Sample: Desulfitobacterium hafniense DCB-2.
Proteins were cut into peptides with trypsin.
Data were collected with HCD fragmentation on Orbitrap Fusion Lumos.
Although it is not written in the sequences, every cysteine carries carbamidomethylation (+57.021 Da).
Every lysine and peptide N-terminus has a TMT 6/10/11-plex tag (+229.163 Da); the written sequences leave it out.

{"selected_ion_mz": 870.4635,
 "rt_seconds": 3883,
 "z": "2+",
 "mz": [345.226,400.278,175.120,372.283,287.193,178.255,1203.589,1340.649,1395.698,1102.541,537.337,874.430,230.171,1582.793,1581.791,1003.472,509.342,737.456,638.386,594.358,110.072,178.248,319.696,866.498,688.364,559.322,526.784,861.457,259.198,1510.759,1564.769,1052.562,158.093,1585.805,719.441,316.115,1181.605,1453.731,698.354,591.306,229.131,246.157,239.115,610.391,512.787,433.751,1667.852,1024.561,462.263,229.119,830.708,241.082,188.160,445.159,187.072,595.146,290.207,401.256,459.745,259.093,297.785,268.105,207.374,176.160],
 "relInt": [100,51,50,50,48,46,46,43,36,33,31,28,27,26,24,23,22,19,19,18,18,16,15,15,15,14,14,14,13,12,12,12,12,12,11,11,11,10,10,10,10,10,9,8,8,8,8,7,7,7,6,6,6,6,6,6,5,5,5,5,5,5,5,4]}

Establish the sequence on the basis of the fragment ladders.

The 2+ precursor ion, m/z 870.4635, has neutral mass 1738.912 Da.

Take water plus a proton (19.018) as the start and read the y series from the C-terminus:
y1 175.120: +156.102 = R
y2 246.157: +71.037 = A
y3 345.226: +99.069 = V
y5 559.322: +214.096 = a gap consistent with D + V
y6 688.364: +129.042 = E
y? 874.430: +186.066 = a gap consistent with W, or A + D, or E + G
y? 1003.472: +129.042 = E
y? 1102.541: +99.069 = V
y? 1203.589: +101.048 = T
y? 1340.649: +137.060 = H
y? 1453.731: +113.082 = L/I
Going from the last y ion to the whole peptide (MH+): 286.19 = G with the terminal +229.16

For the b series, read from the N-terminus and start from a proton (1.007):
b1 287.193: +286.186 = G with the terminal +229.16
b2 400.278: +113.085 = L/I
b3 537.337: +137.059 = H
b4 638.386: +101.049 = T
b5 737.456: +99.070 = V
b6 866.498: +129.042 = E
b? 1052.562: +186.064 = a gap consistent with W, or A + D, or E + G
b? 1181.605: +129.043 = E
b? 1395.698: +214.093 = a gap consistent with D + V
From the final b ion to the full peptide (MH+, water subtracted): 326.21 = an unresolved gap

What the steps support is GLHTVE<gap 186.064>E<gap 214.093>VAR; they leave the rest open. Mass does not tell L from I, so L stands for either.

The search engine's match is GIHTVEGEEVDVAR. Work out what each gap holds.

186.064: GE, 186.064 by calculation
214.093: VD, 214.095 by calculation
The peptide's calculated mass is 1738.905 Da.

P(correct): 99%
Peaks accounted for:
y3 345.226
b2 400.278
y1 175.120
a2 372.283
b1 287.193
y11 1203.589
y12 1340.649
b11 1395.698
y10 1102.541
b3 537.337
y8 874.430
intact tag 230.171
y9 1003.472
a3 509.342
b5 737.456
b4 638.386
imm. H 110.072
b6 866.498
y6 688.364
y5 559.322
b8++ 526.784
precursor-H2O++ 861.457
a1 259.198
b8 1052.562
y1-NH3 158.093
b5-H2O 719.441
int(EGE) 316.115
b9 1181.605
y13 1453.731
b11++ 698.354
b9++ 591.306
y2-NH3 229.131
y2 246.157
int(HT) 239.115
a4 610.391
a8 1024.561
b7++ 462.263
int(VE) 229.119
int(EE-H2O) 241.082
int(EGEE) 445.159
int(EG) 187.072
int(EE) 259.093